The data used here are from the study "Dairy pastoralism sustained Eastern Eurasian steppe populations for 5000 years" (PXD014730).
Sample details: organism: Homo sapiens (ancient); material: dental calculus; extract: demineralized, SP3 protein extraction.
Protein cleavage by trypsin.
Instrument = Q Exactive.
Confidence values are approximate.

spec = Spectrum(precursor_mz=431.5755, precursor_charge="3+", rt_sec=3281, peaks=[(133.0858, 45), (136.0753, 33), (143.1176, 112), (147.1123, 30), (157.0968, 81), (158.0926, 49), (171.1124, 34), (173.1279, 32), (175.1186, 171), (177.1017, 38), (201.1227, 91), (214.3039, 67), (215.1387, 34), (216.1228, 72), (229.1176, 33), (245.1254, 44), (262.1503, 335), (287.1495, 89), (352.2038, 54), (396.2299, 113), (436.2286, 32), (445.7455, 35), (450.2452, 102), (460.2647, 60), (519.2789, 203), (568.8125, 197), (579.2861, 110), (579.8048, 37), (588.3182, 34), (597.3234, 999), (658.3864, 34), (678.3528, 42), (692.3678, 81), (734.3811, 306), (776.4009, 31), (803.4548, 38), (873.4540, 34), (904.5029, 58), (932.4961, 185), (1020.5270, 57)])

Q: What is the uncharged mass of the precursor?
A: 1291.705 Da, where the mass equals 3 times (m/z − 1.00728).

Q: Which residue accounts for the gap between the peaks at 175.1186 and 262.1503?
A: Taking the difference yields 87.0317, in agreement with serine (S), residue mass 87.0320.

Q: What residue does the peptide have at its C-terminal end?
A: Arginine, i.e. R.

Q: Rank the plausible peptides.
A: VGVFRPFVESR
ID confidence: secure

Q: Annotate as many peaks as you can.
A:
597.3234  y10++
262.1503  y2+
734.3811  y6+
519.2789  y8++
568.8125  y9++
175.1186  y1+
201.1227  internal-VE-CO
157.0968  b2+
460.2647  internal-GVFR
1020.5270  y8-NH3+
158.0926  y1-NH3+
245.1254  y2-NH3+
803.4548  b7+
445.7455  y7++
873.4540  y7-NH3+
588.3182  y10-H2O++
229.1176  internal-VE